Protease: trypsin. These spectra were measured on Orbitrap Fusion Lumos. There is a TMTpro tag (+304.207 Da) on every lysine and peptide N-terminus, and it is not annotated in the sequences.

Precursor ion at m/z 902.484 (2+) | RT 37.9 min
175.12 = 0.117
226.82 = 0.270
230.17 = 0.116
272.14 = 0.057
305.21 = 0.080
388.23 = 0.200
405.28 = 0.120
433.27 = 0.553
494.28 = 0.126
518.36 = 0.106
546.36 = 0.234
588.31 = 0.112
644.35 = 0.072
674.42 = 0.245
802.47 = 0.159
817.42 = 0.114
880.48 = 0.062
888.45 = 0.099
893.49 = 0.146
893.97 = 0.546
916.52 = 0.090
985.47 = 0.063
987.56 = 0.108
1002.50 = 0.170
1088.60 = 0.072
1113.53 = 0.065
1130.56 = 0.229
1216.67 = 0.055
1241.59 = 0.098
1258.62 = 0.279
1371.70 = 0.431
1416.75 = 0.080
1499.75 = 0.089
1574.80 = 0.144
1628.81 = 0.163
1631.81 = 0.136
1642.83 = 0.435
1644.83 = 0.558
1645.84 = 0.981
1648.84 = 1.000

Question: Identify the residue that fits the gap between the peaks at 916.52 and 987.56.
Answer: The two peaks differ by 71.04; this matches alanine (A), residue mass 71.04.

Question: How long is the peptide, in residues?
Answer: 13 residues.

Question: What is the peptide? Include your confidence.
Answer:
1) QLQQNATQAEVNR: 99%

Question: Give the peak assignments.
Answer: y1 (175.12) | y2-NH3 (272.14) | whole tag (305.21) | y3 (388.23) | a1 (405.28) | b1 (433.27) | a2 (518.36) | b2 (546.36) | y5 (588.31) | b3 (674.42) | b4 (802.47) | y7 (817.42) | y8 (888.45) | prec-H2O++ (893.49) | prec-NH3++ (893.97) | b5 (916.52) | y9-NH3 (985.47) | b6 (987.56) | y9 (1002.50) | b7 (1088.60) | y10-NH3 (1113.53) | y10 (1130.56) | b8 (1216.67) | y11-NH3 (1241.59) | y11 (1258.62) | y12 (1371.70) | b10 (1416.75)

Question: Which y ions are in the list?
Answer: y1, y3, y5, y7, y8, y9, y10, y11 and y12.

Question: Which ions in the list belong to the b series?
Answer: b1, b2, b3, b4, b5, b6, b7, b8 and b10.

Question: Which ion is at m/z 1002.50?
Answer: The ion y9 gives the peak at m/z 1002.50; it corresponds to the last 9 residues (NATQAEVNR), charge 1+.